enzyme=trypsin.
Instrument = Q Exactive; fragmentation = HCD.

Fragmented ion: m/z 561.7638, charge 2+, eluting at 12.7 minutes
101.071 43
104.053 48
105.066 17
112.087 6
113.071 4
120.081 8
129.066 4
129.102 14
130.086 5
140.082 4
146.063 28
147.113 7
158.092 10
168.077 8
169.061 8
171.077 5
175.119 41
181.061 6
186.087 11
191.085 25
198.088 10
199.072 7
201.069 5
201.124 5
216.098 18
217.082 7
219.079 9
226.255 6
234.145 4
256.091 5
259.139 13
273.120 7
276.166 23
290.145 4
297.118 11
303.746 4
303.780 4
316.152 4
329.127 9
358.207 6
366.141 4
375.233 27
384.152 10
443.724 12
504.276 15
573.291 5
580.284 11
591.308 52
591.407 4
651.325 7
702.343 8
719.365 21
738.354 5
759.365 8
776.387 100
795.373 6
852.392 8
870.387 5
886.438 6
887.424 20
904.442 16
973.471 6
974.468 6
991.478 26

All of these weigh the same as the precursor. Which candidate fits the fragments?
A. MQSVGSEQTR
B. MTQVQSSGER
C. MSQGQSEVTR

MSQGQSEVTR, candidate C. Matches among the b and y ions: 4 for A, 2 for B and 10 for C.

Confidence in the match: 0.99
Fragment matches: 101.071: Imm-Q | 104.053: Imm-M | 112.087: Imm-R-NH3 | 158.092: y1-NH3 | 175.119: y1 | 186.087: internal QG | 191.085: a2 | 198.088: internal SQ-H2O | 199.072: internal SE-H2O | 201.069: b2-H2O | 201.124: internal VT | 216.098: internal SQ | 217.082: internal SE | 219.079: b2 | 259.139: y2-NH3 | 273.120: internal SQG | 276.166: y2 | 316.152: internal SEV | 329.127: b3-H2O | 358.207: y3-NH3 | 375.233: y3 | 443.724: y8-H2O^2+ | 504.276: y4 | 591.308: y5 | 702.343: y6-NH3 | 719.365: y6 | 759.365: y7-NH3 | 776.387: y7 | 886.438: y8-H2O | 887.424: y8-NH3 | 904.442: y8 | 973.471: y9-H2O | 974.468: y9-H2O iso1 | 991.478: y9